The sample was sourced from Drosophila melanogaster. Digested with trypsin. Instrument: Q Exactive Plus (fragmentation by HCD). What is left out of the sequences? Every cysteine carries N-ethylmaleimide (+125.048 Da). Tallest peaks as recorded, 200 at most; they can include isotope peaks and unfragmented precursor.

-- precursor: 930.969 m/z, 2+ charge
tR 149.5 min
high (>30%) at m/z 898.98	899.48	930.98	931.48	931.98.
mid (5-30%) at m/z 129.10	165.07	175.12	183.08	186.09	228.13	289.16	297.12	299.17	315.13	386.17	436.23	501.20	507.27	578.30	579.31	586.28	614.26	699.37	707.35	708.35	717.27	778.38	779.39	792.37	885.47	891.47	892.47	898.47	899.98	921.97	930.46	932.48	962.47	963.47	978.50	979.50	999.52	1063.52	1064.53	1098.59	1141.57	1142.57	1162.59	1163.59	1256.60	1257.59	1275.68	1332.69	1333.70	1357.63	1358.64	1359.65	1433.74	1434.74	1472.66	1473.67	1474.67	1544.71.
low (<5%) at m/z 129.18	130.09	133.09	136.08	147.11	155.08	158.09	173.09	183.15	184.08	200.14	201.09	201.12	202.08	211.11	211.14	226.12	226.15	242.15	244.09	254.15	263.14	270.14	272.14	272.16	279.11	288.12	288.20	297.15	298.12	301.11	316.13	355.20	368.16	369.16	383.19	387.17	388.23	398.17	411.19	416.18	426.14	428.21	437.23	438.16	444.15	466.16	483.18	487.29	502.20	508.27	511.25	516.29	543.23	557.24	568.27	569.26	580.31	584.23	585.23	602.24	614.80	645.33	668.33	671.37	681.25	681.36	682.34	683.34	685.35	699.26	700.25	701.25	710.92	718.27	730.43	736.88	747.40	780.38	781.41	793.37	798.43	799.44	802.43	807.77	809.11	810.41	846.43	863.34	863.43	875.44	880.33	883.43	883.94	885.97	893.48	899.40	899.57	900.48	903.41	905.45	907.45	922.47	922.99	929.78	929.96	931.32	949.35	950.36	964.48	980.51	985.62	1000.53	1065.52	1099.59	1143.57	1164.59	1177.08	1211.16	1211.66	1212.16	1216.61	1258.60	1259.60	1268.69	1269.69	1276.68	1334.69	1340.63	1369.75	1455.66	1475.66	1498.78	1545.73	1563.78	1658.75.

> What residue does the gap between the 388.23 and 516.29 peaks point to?
The spacing comes out at 128.06. That corresponds to glutamine (Q), residue mass 128.06.

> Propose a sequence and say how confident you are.
INAETGIVTGLM(+15.99)EQVNR - highly likely

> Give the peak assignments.
y1-NH3 = 158.09, y1 = 175.12, a2 = 200.14, b2-NH3 = 211.11, b2 = 228.13, internal TGI-H2O = 254.15, y2-NH3 = 272.14, internal TGI = 272.16, internal ETG = 288.12, y2 = 289.16, internal NAE-H2O = 297.12, internal NAE-H2O isotope = 298.12, b3 = 299.17, internal NAE = 315.13, internal NAE isotope = 316.13, y3 = 388.23, b4-NH3 = 411.19, internal NAET = 416.18, b4 = 428.21, b5-H2O = 511.25, y4 = 516.29, b6-H2O = 568.27, b6-NH3 = 569.26, b6 = 586.28, y5 = 645.33, a7 = 671.37, b7-H2O = 681.36, b7-NH3 = 682.34, b7-NH3 isotope = 683.34, b7 = 699.37, b8-NH3 = 781.41, y6 = 792.37, y6 isotope = 793.37, b8 = 798.43, b8 isotope = 799.44, y8-CH4SO = 898.47, parent-CH4SO^2+ = 898.98, parent-CH4SO^2+ isotope = 899.48, parent-CH4SO^2+ 2nd isotope = 899.98, parent-CH4SO^2+ 3rd isotope = 900.48, y7 = 905.45, parent-H2O^2+ = 921.97, parent-H2O^2+ isotope = 922.47, parent^2+ = 930.98, parent^2+ isotope = 931.48, parent^2+ 2nd isotope = 931.98, parent^2+ 3rd isotope = 932.48, y8 = 962.47, y8 isotope = 963.47, y8 2nd isotope = 964.48, y9-CH4SO = 999.52, y9-CH4SO isotope = 1000.53, y9 = 1063.52, y9 isotope = 1064.53, y9 2nd isotope = 1065.52, y10-CH4SO = 1098.59, y10-CH4SO isotope = 1099.59, y10 = 1162.59, y10 isotope = 1163.59, y10 2nd isotope = 1164.59, y12-CH4SO = 1268.69, y12-CH4SO isotope = 1269.69, y11 = 1275.68, y11 isotope = 1276.68, y12 = 1332.69, y12 isotope = 1333.70, y12 2nd isotope = 1334.69, y13-CH4SO = 1369.75, y13 = 1433.74, y13 isotope = 1434.74, y14-CH4SO = 1498.78

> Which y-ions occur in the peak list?
y1, y2, y3, y4, y5, y6, y7, y8, y9, y10, y11, y12 and y13.

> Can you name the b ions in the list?
b2, b3, b4, b6, b7 and b8.

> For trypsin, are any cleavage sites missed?
None were missed.

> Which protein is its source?
Rhea, isoform B (rhea, Q9VSL8), residues 1823 to 1839 (not unique: other genes encoding it, 1).